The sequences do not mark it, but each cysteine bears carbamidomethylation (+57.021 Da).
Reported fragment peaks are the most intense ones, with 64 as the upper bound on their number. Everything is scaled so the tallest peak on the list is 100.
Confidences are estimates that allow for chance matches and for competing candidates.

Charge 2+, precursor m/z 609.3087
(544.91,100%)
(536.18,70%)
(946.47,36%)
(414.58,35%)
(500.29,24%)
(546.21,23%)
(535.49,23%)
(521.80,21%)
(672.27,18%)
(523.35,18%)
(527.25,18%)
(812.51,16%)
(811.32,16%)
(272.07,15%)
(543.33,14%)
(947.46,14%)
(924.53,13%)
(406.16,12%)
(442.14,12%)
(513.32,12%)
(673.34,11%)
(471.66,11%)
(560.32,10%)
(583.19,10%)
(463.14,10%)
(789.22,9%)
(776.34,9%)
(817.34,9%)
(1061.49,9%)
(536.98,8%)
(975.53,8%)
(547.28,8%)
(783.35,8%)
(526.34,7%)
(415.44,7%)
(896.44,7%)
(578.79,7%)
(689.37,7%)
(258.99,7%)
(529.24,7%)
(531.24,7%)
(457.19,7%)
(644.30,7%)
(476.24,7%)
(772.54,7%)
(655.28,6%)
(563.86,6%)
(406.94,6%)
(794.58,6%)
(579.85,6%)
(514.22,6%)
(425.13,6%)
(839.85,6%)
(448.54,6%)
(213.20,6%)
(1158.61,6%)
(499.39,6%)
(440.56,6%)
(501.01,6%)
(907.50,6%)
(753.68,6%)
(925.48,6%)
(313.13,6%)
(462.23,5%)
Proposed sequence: RDGITERLEE (99%)
Mass error: -1.6 ppm
Explained intensity: 42%
Cleavages seen: 7 of 9
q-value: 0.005
Protein's organism: Schizosaccharomyces pombe
Order not shown by the fragments: G3-I4, L8-E9
Fragment matches:
258.99,y2-H2O+
272.07,b2+
414.58,b7++
425.13,b4-NH3+
442.14,b4+
526.34,b5-NH3+
529.24,y4-NH3+
531.24,y9++
536.18,b9++
543.33,b5+
546.21,y4+
547.28,y4+ isotope
644.30,a6+
655.28,b6-NH3+
672.27,b6+
776.34,y6+
811.32,b7-NH3+
924.53,b8-NH3+
925.48,b8-NH3+ isotope
946.47,y8+
947.46,y8+ isotope
1061.49,y9+

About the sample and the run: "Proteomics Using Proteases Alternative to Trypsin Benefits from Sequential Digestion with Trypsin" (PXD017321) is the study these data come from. The origin of the sample is Schizosaccharomyces pombe OY26. Recorded for this sample: strain: oy26; material: whole cell lysate; extract: in-gel digest with GluC. Digestion protease: Glu-C. The instrument in this experiment was LTQ Orbitrap Elite; ions were fragmented by CID. Fragments were measured at unit resolution, so match them within 0.5 m/z.